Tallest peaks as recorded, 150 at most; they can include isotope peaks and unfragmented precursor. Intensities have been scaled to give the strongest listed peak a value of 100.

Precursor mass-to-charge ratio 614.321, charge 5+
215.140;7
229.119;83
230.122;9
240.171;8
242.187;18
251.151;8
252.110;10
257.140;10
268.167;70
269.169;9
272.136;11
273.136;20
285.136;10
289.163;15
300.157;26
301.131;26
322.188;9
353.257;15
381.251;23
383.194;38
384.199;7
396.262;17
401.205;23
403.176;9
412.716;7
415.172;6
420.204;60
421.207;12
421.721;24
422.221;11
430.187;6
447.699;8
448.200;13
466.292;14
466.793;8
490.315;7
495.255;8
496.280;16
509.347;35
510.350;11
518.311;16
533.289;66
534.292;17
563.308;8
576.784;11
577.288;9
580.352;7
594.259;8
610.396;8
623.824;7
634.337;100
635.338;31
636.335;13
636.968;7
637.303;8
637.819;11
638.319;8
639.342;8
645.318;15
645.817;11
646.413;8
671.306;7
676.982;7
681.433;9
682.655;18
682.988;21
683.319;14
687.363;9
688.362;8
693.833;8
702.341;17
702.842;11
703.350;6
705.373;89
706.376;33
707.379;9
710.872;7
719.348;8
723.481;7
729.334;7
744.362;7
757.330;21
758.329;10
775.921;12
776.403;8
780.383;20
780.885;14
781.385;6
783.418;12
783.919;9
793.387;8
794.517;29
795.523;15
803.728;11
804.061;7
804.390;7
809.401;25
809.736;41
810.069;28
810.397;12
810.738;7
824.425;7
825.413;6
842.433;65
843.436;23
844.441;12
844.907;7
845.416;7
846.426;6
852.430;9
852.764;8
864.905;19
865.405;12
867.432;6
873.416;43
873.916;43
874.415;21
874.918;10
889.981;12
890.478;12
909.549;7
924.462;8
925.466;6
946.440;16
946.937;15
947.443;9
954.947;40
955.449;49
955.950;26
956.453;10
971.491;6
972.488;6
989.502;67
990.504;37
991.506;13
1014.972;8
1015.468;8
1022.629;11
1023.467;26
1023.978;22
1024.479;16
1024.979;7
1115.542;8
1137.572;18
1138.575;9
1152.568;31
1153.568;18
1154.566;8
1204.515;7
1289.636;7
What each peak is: [(289.163, "y2"), (420.204, "y3"), (533.289, "y4"), (634.337, "y5"), (705.373, "y6"), (842.433, "y7"), (421.721, "y7^2+"), (989.502, "y8"), (495.255, "y8^2+"), (1152.568, "y9"), (576.784, "y9^2+"), (1289.636, "y10"), (645.318, "y10^2+"), (702.341, "y11^2+"), (780.383, "y13^2+"), (844.907, "y14^2+"), (873.416, "y15^2+"), (954.947, "y16^2+"), (636.968, "y16^3+"), (682.655, "y17^3+"), (1115.542, "y19^2+"), (809.401, "y21^3+"), (229.119, "b2"), (300.157, "b3"), (401.205, "b4"), (909.549, "b9"), (1022.629, "b10"), (580.352, "b11^2+"), (783.418, "b15^2+"), (889.981, "b17^2+"), (639.342, "b18^3+"), (272.136, "y2-NH3"), (403.176, "y3-NH3"), (687.363, "y6-H2O"), (824.425, "y7-H2O"), (825.413, "y7-NH3"), (412.716, "y7-H2O^2+"), (971.491, "y8-H2O"), (864.905, "y15-NH3^2+"), (946.440, "y16-NH3^2+"), (1014.972, "y17-NH3^2+"), (383.194, "b4-H2O"), (496.280, "b5-H2O"), (215.140, "internal-TI"), (242.187, "internal-IK"), (251.151, "internal-IH"), (252.110, "internal-NH"), (257.140, "internal-FH-CO"), (268.167, "internal-PVA"), (273.136, "internal-HY-CO"), (285.136, "internal-FH"), (301.131, "internal-HY"), (322.188, "internal-AIH"), (381.251, "internal-PVAI"), (396.262, "internal-KPVA"), (415.172, "internal-NHY"), (448.200, "internal-HYF"), (518.311, "internal-PVAIH"), (230.122, "b2 isotope"), (269.169, "internal-PVA isotope"), (384.199, "b4-H2O isotope"), (421.207, "y3 isotope"), (422.221, "y7^2+ isotope"), (534.292, "y4 isotope"), (577.288, "y9^2+ isotope"), (635.338, "y5 isotope"), (637.303, "y16^3+ isotope"), (645.817, "y10^2+ isotope"), (682.988, "y17^3+ isotope"), (683.319, "y17^3+ 2nd isotope"), (688.362, "y6-H2O isotope"), (702.842, "y11^2+ isotope"), (706.376, "y6 isotope"), (707.379, "y6 2nd isotope"), (780.885, "y13^2+ isotope"), (781.385, "y13^2+ 2nd isotope"), (783.919, "b15^2+ isotope"), (809.736, "y21^3+ isotope"), (810.069, "y21^3+ 2nd isotope"), (810.397, "y21^3+ 3rd isotope"), (843.436, "y7 isotope"), (844.441, "y7 2nd isotope"), (845.416, "y14^2+ isotope"), (865.405, "y15-NH3^2+ isotope"), (873.916, "y15^2+ isotope"), (874.415, "y15^2+ 2nd isotope"), (874.918, "y15^2+ 3rd isotope"), (890.478, "b17^2+ isotope"), (946.937, "y16-NH3^2+ isotope"), (947.443, "y16-NH3^2+ 2nd isotope"), (955.449, "y16^2+ isotope"), (955.950, "y16^2+ 2nd isotope"), (956.453, "y16^2+ 3rd isotope"), (972.488, "y8-H2O isotope"), (990.504, "y8 isotope"), (991.506, "y8 2nd isotope"), (1015.468, "y17-NH3^2+ isotope"), (1153.568, "y9 isotope"), (1154.566, "y9 2nd isotope")]
Peptide call: DIATIKPVAIHYGEGVNHYFHATLMNR
Est. probability: 99%
Mods: none; Cleavages seen: 22 of 26; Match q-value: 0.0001; Protein: Nitrite oxidoreductase subunit A (narG, Q1PZD8); Observed mass: 3066.569 Da

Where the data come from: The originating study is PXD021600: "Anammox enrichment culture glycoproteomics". Organisms in this study: Candidatus Kuenenia stuttgartensis and Candidatus Brocadia sapporoensis. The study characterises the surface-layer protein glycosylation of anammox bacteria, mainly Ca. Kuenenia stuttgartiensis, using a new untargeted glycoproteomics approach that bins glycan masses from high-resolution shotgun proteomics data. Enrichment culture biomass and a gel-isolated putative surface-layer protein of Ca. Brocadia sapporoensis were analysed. Sample details: material: enrichment culture biomass. Digested with trypsin. The mass spectrometer used was Q Exactive, with HCD as the fragmentation method.